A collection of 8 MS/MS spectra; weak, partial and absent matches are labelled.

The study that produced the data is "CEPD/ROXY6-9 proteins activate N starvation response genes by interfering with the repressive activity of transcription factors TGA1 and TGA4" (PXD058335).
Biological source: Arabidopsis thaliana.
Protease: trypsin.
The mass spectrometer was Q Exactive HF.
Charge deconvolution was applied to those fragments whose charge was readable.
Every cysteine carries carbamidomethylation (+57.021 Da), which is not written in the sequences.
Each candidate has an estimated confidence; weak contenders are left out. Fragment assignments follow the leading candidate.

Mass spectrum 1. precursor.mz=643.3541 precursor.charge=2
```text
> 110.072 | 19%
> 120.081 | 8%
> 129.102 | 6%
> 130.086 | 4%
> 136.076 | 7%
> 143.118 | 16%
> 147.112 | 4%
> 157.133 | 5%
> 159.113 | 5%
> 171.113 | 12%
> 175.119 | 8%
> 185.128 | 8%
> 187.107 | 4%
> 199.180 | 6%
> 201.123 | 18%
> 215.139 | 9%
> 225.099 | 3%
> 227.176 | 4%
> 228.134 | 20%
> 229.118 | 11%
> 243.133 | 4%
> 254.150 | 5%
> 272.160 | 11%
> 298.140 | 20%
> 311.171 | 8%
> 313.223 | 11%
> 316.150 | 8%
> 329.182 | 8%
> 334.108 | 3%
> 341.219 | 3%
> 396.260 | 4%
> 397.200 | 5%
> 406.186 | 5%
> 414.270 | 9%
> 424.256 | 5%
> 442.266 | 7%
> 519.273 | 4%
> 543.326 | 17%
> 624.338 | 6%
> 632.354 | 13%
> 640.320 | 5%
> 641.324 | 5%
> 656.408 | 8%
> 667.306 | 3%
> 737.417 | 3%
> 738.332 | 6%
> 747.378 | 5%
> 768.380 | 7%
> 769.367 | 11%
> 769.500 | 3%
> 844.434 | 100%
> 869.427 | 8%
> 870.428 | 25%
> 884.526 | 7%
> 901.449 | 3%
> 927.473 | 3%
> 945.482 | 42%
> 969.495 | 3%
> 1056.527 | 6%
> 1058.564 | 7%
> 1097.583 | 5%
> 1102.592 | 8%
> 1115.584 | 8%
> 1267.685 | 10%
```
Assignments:
175.119: y1 +R
406.186: y3 +AC
519.273: y4 +L
632.354: y5 +I
747.378: y6 +D
844.434: y7 +P
945.482: y8 +T
1058.564: y9 +L
1115.584: y10 +G
171.113: b2 +GL
228.134: b3 +G
341.219: b4 +L
442.266: b5 +T
927.473: y8-H2O
1097.583: y10-H2O
424.256: b5-H2O
143.118: a2
313.223: a4
414.270: a5
157.133: int(LA-CO)
185.128: int(LA)
199.180: int(IL-CO)
201.123: int(DI-CO)
215.139: int(LT)
227.176: int(IL)
229.118: int(DI)
254.150: int(GLT-H2O)
272.160: int(GLT)
Top candidate: GLGLTPDILACR
Confidence: good
Other contenders: none

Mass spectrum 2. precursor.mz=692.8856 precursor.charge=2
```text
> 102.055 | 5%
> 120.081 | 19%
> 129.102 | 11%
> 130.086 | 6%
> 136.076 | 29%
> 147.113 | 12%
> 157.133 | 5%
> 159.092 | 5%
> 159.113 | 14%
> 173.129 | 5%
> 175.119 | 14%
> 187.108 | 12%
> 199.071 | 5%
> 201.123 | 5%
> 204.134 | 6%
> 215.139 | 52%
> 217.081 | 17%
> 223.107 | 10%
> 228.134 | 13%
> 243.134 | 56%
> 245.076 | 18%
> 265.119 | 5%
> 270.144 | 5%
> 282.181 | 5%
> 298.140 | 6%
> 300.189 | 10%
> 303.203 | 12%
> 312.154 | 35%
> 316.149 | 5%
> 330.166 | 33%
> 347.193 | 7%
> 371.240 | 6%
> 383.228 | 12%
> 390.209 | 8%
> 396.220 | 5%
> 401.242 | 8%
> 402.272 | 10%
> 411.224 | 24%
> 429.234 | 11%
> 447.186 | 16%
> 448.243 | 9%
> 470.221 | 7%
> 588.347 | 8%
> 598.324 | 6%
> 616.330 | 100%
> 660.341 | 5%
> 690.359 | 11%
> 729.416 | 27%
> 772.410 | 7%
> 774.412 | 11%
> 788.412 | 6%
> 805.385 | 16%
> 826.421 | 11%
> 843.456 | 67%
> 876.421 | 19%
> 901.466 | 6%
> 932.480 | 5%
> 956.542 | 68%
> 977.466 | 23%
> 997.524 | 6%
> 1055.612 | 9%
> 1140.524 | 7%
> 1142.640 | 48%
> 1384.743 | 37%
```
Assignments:
147.113: y1 +K
347.193: y3 +AE
448.243: y4 +T
616.330: y6 +PA
729.416: y7 +L
843.456: y8 +N
956.542: y9 +L
1055.612: y10 +V
1142.640: y11 +S
243.134: b2 +LE
330.166: b3 +S
429.234: b4 +V
129.102: y1-H2O
130.086: y1-NH3
598.324: y6-H2O
312.154: b3-H2O
411.224: b4-H2O
215.139: a2
401.242: a4
159.113: int(SV-CO)
187.108: int(SV)
199.071: int(ES-H2O)
217.081: int(ES)
228.134: int(LN)
270.144: int(PAT)
282.181: int(LPA)
298.140: int(ESV-H2O)
316.149: int(ESV)
383.228: int(LPAT)
470.221: int(PATAE)
102.055: E immonium
Top candidate: LESVLNLPATAEK
Confidence: firm
Other contenders: none

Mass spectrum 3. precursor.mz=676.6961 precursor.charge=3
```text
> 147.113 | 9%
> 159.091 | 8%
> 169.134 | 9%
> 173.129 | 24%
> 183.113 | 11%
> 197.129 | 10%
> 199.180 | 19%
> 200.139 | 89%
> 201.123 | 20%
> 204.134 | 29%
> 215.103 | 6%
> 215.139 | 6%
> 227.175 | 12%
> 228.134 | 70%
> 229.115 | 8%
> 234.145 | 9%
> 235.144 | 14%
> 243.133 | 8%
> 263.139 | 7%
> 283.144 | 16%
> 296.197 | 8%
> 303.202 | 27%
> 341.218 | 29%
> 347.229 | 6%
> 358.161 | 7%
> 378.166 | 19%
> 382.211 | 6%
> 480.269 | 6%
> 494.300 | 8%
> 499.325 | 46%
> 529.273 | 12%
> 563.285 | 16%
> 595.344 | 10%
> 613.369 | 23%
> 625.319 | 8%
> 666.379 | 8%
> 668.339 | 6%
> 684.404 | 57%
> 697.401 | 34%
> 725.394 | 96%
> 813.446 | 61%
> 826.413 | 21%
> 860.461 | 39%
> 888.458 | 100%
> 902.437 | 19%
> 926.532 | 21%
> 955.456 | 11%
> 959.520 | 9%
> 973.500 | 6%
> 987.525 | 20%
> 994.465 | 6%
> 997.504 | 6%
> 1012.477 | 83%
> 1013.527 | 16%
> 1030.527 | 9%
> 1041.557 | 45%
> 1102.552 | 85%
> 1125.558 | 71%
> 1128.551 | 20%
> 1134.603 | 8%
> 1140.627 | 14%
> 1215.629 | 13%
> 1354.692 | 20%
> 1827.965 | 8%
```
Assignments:
147.113: y1 +K
204.134: y2 +G
303.202: y3 +V
499.325: y5 +PV
613.369: y6 +N
684.404: y7 +A
813.446: y8 +E
926.532: y9 +L
1041.557: y10 +D
1140.627: y11 +V
1827.965: y17
201.123: b2 +SI
529.273: b5 +GRD
725.394: b7 +PV
888.458: b8 +Y
987.525: b9 +V
1102.552: b10 +D
1215.629: b11 +L
183.113: b2-H2O
173.129: a2
697.401: a7
860.461: a8
169.134: int(PV-CO)
197.129: int(PV)
215.103: int(VD)
215.139: int(LE-CO)
235.144: int(VY-CO)
243.133: int(LE)
263.139: int(VY)
296.197: int(PVV)
358.161: int(DLE)
378.166: int(YVD)
382.211: int(ANPV)
Top candidate: SIGRDPVYVDLEANPVVGK
Confidence: firm
Other contenders: none

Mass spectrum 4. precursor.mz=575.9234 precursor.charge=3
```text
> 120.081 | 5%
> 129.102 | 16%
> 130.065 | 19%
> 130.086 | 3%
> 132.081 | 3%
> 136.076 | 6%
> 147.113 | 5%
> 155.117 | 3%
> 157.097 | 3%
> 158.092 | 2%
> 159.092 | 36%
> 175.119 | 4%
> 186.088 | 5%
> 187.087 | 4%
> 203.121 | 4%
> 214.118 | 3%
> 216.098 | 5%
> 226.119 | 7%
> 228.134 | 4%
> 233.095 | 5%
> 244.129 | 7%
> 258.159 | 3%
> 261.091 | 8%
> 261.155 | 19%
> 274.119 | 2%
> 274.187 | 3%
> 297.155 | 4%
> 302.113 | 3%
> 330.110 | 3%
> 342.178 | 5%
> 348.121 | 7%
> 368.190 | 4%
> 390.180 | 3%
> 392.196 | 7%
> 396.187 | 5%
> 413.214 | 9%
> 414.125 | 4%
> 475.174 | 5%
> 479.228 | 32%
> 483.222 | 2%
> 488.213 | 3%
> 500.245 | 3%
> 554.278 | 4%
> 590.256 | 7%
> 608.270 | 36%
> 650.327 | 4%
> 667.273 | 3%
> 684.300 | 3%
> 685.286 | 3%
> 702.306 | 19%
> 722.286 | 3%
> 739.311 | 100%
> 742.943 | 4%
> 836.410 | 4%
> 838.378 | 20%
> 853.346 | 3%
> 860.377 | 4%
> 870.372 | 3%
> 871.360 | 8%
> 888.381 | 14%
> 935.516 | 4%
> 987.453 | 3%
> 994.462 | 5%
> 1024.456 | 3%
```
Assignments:
147.113: y1 +K
261.155: y2 +N
392.196: y3 +M
479.228: y4 +S
608.270: y5 +E
739.311: y6 +M
838.378: y7 +V
1024.456: y8 +W
228.134: b3 +AGV
342.178: b4 +N
413.214: b5 +A
500.245: b6 +S
702.306: b8 +SD
888.381: b9 +W
987.453: b10 +V
129.102: y1-H2O
130.086: y1-NH3
244.129: y2-NH3
590.256: y5-H2O
722.286: y6-NH3
396.187: b5-NH3
483.222: b6-NH3
684.300: b8-H2O
870.372: b9-H2O
871.360: b9-NH3
157.097: int(GV)
158.092: int(NA-CO)
186.088: int(NA)
214.118: int(VN)
233.095: int(ME-CO)
261.091: int(ME)
274.119: int(DW-CO)
302.113: int(DW)
330.110: int(MES-H2O)
348.121: int(MES)
488.213: int(SDWV)
159.092: W immonium
Top candidate: AGVNASSDWVMESMNK
Confidence: firm
Other contenders: none

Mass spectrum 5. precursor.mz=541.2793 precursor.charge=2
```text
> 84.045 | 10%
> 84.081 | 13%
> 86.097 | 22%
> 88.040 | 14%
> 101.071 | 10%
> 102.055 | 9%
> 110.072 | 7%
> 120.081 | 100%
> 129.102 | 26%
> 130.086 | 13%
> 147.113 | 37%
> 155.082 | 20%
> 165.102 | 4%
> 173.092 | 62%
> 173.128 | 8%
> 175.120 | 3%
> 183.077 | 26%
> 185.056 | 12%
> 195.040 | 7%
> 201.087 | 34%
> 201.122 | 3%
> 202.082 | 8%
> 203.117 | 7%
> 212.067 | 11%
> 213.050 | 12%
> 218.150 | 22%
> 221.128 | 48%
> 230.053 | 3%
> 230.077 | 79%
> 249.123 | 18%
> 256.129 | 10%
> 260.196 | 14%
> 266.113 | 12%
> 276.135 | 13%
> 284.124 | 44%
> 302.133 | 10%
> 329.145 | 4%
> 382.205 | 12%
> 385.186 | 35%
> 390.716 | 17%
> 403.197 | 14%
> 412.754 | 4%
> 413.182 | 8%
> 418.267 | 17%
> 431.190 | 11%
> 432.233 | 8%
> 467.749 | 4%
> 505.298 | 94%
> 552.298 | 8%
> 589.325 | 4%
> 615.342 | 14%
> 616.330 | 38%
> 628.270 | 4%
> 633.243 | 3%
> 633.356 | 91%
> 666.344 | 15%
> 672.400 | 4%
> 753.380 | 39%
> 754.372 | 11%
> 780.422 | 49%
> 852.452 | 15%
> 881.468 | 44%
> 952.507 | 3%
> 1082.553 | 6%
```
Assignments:
147.113: y1 +K
218.150: y2 +A
418.267: y4 +LS
505.298: y5 +S
633.356: y6 +Q
780.422: y7 +F
390.716: y7^2+
881.468: y8 +T
952.507: y9 +A
201.087: b2 +EA
302.133: b3 +T
129.102: y1-H2O
130.086: y1-NH3
201.122: y2-NH3
615.342: y6-H2O
616.330: y6-NH3
382.205: y7-NH3^2+
432.233: y8-H2O^2+
467.749: y9-H2O^2+
183.077: b2-H2O
284.124: b3-H2O
431.190: b4-H2O
102.055: a1
173.092: a2
221.128: int(TF-CO)
249.123: int(TF)
276.135: int(FQ)
84.045: E-H2O immonium
84.081: K-NH3 immonium
86.097: L/I immonium
101.071: Q immonium
120.081: F immonium
Top candidate: EATFQSLSAK
Confidence: firm
Other contenders: none

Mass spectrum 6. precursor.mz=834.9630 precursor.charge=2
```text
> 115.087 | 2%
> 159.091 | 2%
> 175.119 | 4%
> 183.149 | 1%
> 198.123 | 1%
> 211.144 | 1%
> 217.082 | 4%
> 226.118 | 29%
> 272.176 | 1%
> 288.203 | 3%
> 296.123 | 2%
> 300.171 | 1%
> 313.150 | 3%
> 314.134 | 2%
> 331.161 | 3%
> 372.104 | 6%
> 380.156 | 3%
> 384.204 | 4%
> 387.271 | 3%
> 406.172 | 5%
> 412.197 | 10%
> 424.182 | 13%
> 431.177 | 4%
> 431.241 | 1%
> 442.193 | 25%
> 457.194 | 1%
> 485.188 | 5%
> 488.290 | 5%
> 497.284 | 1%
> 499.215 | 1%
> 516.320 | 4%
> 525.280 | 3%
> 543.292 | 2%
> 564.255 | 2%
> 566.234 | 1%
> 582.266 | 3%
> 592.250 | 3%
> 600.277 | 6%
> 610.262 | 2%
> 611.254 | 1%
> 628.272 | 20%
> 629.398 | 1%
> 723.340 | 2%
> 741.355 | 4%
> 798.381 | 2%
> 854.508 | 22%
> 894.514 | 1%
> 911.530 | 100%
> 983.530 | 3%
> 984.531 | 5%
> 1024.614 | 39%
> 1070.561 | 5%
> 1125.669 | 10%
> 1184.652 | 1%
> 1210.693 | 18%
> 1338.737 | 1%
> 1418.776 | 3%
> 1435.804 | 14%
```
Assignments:
488.290: y4
1125.669: y11
217.082: b2 +SE
431.177: b4 +VD
1435.804: y14-NH3
Top candidate: SEVDLPAGLLSVPLMK
Confidence: good
Other contenders: none

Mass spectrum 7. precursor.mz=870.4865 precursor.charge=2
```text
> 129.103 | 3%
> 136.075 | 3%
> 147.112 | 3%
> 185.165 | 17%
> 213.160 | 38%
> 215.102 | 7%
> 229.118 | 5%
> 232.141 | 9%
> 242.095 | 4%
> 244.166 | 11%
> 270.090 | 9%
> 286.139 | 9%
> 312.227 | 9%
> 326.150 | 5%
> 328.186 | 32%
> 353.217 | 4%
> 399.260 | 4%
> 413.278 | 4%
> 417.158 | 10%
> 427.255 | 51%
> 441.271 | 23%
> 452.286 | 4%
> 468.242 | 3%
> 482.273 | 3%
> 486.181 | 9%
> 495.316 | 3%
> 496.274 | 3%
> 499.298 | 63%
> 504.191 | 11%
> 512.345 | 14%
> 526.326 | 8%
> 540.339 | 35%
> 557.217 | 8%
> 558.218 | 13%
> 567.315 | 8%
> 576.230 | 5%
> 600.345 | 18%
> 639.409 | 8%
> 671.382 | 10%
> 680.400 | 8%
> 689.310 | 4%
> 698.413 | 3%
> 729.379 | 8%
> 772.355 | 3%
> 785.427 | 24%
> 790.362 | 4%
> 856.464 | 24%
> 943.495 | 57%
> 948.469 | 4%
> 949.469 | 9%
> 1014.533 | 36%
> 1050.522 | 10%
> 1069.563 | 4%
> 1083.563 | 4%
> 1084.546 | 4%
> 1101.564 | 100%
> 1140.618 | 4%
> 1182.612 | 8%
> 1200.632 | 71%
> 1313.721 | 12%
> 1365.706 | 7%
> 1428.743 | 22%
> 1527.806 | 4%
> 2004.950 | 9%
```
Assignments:
232.141: y2 +GR
499.298: y5 +PGL
600.345: y6 +T
671.382: y7 +A
785.427: y8 +N
856.464: y9 +A
943.495: y10 +S
1014.533: y11 +A
1101.564: y12 +S
1200.632: y13 +V
1313.721: y14 +I
1428.743: y15 +D
1527.806: y16 +V
213.160: b2 +VL
312.227: b3 +V
427.255: b4 +D
540.339: b5 +I
639.409: b6 +V
1140.618: b12
482.273: y5-NH3
1083.563: y12-H2O
1084.546: y12-NH3
1182.612: y13-H2O
185.165: a2
399.260: a4
512.345: a5
215.102: int(VD)
229.118: int(DI)
328.186: int(LVD)
441.271: int(LVDI)
Top candidate: VLVDIVSASANATPGLGR
Confidence: firm
Other contenders: none

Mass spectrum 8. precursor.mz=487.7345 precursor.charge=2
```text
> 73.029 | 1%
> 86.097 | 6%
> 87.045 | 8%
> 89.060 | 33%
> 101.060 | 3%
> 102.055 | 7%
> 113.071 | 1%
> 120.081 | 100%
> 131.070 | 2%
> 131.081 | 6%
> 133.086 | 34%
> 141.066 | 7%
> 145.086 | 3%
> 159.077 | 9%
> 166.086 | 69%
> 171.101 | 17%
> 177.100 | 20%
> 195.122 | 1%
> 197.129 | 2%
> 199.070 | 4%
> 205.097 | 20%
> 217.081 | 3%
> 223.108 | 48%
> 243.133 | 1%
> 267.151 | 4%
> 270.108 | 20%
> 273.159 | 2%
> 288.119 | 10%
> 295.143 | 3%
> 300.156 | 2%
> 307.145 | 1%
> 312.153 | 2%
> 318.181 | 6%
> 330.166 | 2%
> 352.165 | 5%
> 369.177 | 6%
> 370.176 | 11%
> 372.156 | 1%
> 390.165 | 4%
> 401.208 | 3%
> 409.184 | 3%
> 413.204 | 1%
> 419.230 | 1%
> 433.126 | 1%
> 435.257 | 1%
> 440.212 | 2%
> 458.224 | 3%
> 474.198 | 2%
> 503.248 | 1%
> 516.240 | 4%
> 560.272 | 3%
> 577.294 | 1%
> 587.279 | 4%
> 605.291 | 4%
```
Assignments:
166.086: y1 +F
223.108: y2 +G
370.176: y3 +F
159.077: b2 +AS
288.119: b3 +E
458.224: b5 +IG
605.291: b6 +F
205.097: y2-H2O
352.165: y3-H2O
141.066: b2-H2O
270.108: b3-H2O
440.212: b5-H2O
587.279: b6-H2O
131.081: a2
577.294: a6
199.070: int(SE-H2O)
217.081: int(SE)
243.133: int(EI)
267.151: int(FF-CO)
295.143: int(FF)
300.156: int(EIG)
312.153: int(SEI-H2O)
318.181: int(IGF)
330.166: int(SEI)
409.184: int(GFFG)
86.097: L/I immonium
102.055: E immonium
120.081: F immonium
Top candidate: ASEIGFFGF
Confidence: tentative
Other contenders: ASELGFFGF (tentative)
The I/L forms fit the peaks equally well.